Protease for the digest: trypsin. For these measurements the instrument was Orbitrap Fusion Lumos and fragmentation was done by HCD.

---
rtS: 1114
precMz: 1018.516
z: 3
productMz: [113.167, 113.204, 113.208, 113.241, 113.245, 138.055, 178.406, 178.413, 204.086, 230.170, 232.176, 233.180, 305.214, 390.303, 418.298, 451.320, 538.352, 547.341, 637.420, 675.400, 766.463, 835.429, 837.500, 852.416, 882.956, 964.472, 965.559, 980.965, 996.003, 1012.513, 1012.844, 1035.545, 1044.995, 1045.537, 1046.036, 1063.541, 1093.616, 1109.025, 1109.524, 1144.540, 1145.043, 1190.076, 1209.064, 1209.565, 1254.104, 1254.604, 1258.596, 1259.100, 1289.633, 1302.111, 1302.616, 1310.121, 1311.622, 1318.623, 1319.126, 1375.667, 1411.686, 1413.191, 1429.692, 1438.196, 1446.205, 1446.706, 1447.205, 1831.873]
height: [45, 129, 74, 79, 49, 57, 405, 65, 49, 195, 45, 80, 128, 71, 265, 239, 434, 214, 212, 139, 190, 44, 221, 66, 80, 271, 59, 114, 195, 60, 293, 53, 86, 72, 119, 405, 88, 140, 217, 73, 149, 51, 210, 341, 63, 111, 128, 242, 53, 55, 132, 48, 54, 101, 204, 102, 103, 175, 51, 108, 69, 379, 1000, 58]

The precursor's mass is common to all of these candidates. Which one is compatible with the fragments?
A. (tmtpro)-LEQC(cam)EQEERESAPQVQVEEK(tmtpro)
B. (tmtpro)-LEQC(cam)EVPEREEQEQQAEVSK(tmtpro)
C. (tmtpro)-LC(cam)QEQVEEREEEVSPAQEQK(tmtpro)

Answer: B
Tally of matched b and y ions: 11 for A, 29 for B and 7 for C.

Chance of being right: 0.99
Annotated peaks: 451.320 y1; 538.352 y2; 637.420 y3; 766.463 y4; 837.500 y5; 965.559 y6; 1093.616 y7; 882.956 y12++; 996.003 y14++; 1045.537 y15++; 1190.076 y17++; 1254.104 y18++; 1318.623 y19++; 418.298 b1; 547.341 b2; 675.400 b3; 835.429 b4; 964.472 b5; 1063.541 b6; 1289.633 b8; 852.416 b11++; 1831.873 b12; 980.965 b13++; 1044.995 b14++; 1109.025 b15++; 1144.540 b16++; 1209.064 b17++; 1258.596 b18++; 1302.111 b19++; 1310.121 y19-NH3++; 390.303 a1; 1035.545 a6; 1012.513 p-H2O+++; 1012.844 p-NH3+++; 305.214 whole tag; 1046.036 y15++ M+1; 1109.524 b15++ M+1; 1145.043 b16++ M+1; 1209.565 b17++ M+1; 1254.604 y18++ M+1; 1259.100 b18++ M+1; 1302.616 b19++ M+1; 1319.126 y19++ M+1